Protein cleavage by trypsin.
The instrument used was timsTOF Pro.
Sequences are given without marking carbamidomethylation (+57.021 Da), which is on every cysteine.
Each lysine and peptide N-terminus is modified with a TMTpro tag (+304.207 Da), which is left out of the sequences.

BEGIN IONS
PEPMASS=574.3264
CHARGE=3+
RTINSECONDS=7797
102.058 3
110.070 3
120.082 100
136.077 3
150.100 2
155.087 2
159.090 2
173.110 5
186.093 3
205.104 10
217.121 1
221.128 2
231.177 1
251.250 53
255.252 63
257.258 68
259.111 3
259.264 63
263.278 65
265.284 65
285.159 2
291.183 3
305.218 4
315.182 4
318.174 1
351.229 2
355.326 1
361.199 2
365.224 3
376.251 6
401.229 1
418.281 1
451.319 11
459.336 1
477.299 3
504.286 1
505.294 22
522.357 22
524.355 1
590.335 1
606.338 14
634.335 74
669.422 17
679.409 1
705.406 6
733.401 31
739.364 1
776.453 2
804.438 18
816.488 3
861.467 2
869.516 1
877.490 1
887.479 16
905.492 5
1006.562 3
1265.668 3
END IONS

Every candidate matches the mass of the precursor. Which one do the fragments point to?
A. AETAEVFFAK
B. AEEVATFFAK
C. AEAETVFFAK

B.

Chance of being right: 0.99
Fragment ions: y1 at 451.32 | y2 at 522.36 | y3 at 669.42 | y4 at 816.49 | b1 at 376.25 | b2 at 505.29 | b3 at 634.34 | b4 at 733.40 | b5 at 804.44 | b6 at 905.49 | b6-18 at 887.48 | a2 at 477.30 | a3 at 606.34 | a4 at 705.41 | a6 at 877.49 | F immonium at 120.08